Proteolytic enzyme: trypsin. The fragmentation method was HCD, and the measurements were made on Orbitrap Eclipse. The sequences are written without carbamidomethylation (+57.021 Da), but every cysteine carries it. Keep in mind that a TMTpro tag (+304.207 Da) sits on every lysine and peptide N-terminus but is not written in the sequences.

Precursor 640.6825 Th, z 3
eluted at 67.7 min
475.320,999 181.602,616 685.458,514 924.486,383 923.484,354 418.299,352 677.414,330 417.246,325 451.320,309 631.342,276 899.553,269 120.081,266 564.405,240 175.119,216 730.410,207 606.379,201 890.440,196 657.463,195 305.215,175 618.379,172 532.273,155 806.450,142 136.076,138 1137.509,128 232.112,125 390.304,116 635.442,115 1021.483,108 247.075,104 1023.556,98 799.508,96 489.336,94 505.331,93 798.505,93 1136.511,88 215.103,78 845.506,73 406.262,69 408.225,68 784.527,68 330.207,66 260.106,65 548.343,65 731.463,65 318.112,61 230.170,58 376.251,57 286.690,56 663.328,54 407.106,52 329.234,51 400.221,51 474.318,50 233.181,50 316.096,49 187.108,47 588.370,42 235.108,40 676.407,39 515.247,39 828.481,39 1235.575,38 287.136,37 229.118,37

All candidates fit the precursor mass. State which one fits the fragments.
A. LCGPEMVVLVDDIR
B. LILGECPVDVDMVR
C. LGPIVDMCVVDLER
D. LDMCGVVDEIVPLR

Best fit: C
Matched b and y fragment ions: 3 for A, 2 for B, 14 for C and 2 for D.

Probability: 99%
Marked peaks:
y1	175.119
VD-CO internal	187.108
VD internal	215.103
DL internal	229.118
CV-CO internal	232.112
DM internal	247.075
CV internal	260.106
y2-NH3	287.136
intact tag	305.215
a1	390.304
y3-NH3	400.221
DMC internal	407.106
y3	417.246
b1	418.299
b2	475.320
y4-NH3	515.247
y4	532.273
y5	631.342
a4	657.463
b4	685.458
y6	730.410
b5	784.527
y7	890.440
b6	899.553
y8	1021.483
y9	1136.511
y10	1235.575